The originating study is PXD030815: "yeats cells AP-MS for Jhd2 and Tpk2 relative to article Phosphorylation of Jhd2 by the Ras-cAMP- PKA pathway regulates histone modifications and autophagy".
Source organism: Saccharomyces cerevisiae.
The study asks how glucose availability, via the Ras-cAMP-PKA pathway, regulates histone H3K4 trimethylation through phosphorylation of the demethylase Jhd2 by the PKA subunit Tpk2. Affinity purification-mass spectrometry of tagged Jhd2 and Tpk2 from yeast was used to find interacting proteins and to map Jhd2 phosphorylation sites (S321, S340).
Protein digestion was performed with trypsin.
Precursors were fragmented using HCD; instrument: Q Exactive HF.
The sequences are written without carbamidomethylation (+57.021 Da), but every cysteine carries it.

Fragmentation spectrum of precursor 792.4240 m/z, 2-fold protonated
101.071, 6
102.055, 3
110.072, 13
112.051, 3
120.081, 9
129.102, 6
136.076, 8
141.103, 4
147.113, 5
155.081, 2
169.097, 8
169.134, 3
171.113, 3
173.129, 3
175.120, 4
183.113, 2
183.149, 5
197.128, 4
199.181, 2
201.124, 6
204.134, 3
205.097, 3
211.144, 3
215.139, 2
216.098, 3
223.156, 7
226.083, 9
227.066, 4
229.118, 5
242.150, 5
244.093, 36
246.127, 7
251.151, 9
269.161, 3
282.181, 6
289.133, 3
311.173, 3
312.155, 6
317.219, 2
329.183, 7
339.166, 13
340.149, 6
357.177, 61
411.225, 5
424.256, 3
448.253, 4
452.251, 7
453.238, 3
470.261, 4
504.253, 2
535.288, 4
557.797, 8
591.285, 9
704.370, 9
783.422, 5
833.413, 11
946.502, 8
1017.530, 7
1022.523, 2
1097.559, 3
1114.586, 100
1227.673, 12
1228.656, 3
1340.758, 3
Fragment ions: 175.120 [y_1], 504.253 [y_4], 591.285 [y_5], 704.370 [y_6], 833.413 [y_7], 946.502 [y_8], 1017.530 [y_9], 1114.586 [y_10], 557.797 [y_10^2+], 1227.673 [y_11], 1340.758 [y_12], 244.093 [b_2], 357.177 [b_3], 470.261 [b_4], 1097.559 [y_10-NH3], 226.083 [b_2-H2O], 227.066 [b_2-NH3], 339.166 [b_3-H2O], 340.149 [b_3-NH3], 452.251 [b_4-H2O], 453.238 [b_4-NH3], 101.071 [a_1], 216.098 [a_2], 329.183 [a_3], 783.422 [precursor-H2O^2+], 141.103 [int PA-CO], 169.097 [int PA], 173.129 [int IS-CO], 183.113 [int IS-H2O], 183.149 [int LP-CO], 201.124 [int IS], 211.144 [int LP], 229.118 [int DI], 282.181 [int LPA], 411.225 [int PALE], 102.055 [E immonium]
Leading candidate: QDILPALEISNQSR
Probability: 0.99
Also possible: none in contention
Modified residues: none; Elemental formula: C67H114N20O24; Calculated mass: 1582.8315 Da; Error: +1.2 ppm; Explained intensity: 76%; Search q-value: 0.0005; Protein's organism: Saccharomyces cerevisiae; Observed mass: 1582.833 Da; Peptide ends: one end was not made by the enzyme; Residues the ladder does not order: Q1-D2, N11-S13